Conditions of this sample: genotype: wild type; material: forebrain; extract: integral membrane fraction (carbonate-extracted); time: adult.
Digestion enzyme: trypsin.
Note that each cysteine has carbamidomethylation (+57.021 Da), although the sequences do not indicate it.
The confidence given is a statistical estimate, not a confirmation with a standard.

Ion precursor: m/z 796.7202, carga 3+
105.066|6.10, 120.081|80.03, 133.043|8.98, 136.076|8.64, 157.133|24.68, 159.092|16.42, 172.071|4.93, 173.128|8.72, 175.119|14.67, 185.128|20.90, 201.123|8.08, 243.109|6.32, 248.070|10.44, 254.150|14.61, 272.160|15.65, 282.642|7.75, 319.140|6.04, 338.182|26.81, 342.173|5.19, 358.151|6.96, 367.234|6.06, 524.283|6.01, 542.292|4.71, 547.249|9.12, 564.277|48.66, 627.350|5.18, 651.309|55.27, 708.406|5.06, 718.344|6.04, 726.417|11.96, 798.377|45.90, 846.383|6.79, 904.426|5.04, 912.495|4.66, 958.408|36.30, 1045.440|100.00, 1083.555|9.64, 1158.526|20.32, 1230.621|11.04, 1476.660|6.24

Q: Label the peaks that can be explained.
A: y1 +R (175.119), y2 +Y (338.182), y4 +PE (564.277), y4^2 (282.642), y5 +S (651.309), y6 +F (798.377), y7 +C (958.408), y8 +S (1045.440), y9 +L (1158.526), y12 +GNF (1476.660), b2 +AL (185.128), b3 +S (272.160), b7 (627.350), b8 +V (726.417), b9 +W (912.495), b11 +GN (1083.555), b12 +F (1230.621), y4-NH3 (547.249), b3-H2O (254.150), b4-H2O (367.234), b8-H2O (708.406), a2 (157.133), internal GN (172.071), internal LS-CO (173.128), internal LS (201.123), internal GGQ (243.109), internal SC (248.070), internal GNF (319.140), internal WGN (358.151), immonium F (120.081), immonium C(cam) (133.043), immonium Y (136.076), immonium W (159.092)

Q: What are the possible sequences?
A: ALSLGGQVWGNFLSCFSPEYR (99%)

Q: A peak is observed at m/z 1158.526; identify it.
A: You are looking at y9 at m/z 1158.526, which corresponds to the last 9 residues (LSCFSPEYR), charge 1+.

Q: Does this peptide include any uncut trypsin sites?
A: There are none.

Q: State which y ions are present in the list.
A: y1, y2, y4, y5, y6, y7, y8, y9 and y12.